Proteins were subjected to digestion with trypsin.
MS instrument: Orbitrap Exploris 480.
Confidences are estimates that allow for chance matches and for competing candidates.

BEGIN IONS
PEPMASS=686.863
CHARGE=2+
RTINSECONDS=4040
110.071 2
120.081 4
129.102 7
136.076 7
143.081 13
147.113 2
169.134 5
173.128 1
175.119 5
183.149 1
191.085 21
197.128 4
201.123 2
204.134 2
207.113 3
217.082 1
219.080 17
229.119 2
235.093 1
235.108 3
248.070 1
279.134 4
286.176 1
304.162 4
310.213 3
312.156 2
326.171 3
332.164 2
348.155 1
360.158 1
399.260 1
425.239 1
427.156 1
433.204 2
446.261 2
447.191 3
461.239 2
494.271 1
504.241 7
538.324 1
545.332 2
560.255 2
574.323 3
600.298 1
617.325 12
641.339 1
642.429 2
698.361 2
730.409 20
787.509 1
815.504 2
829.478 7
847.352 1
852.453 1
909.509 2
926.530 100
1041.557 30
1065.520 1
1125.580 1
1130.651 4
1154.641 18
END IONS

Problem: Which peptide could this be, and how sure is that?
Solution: {"SMLDPVLLAEER": "99%"}

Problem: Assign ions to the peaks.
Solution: 169.134 is internal-PV-CO | 175.119 is y1 | 191.085 is a2 | 197.128 is internal-PV | 201.123 is internal-LD-CO | 219.080 is b2 | 229.119 is internal-LD | 304.162 is y2 | 310.213 is internal-PVL | 312.156 is internal-DPV | 326.171 is internal-LDP | 332.164 is b3 | 360.158 is internal-MLD | 425.239 is internal-LDPV | 433.204 is y3 | 447.191 is b4 | 504.241 is y4 | 600.298 is y5-NH3 | 617.325 is y5 | 730.409 is y6 | 829.478 is y7 | 909.509 is y8-NH3 | 926.530 is y8 | 1041.557 is y9 | 1154.641 is y10